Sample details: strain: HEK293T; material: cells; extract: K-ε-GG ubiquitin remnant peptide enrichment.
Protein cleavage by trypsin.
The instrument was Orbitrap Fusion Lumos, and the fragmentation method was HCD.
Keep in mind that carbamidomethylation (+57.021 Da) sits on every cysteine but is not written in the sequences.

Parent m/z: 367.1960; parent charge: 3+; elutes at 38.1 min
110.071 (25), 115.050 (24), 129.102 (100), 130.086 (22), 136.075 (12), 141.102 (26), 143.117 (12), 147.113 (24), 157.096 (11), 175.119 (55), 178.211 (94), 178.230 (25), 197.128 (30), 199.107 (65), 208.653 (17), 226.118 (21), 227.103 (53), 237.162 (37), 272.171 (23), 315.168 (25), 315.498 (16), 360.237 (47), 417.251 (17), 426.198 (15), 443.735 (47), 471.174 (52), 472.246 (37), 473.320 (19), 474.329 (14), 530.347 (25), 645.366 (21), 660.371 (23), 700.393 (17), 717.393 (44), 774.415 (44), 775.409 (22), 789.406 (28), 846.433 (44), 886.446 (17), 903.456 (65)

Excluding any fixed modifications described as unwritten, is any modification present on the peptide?
Yes. Present: a diglycine remnant of ubiquitin on K7.

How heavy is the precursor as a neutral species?
First m/z − 1.00728, then × 3: 1098.566 Da.

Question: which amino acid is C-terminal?
The residue is arginine (R).

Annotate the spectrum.
y1 +R 175.119, y2 +K(gg) 417.251, y3 +L 530.347, y4 +D 645.366, y5 +E 774.415, y6 +E 903.456, b2 +VP 197.128

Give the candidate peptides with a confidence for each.
VPEEDLK(gg)R, very high, 99%

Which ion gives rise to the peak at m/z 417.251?
What appears at m/z 417.251 is y2, namely the last 2 residues (KR), charge 1+.

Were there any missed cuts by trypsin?
None present.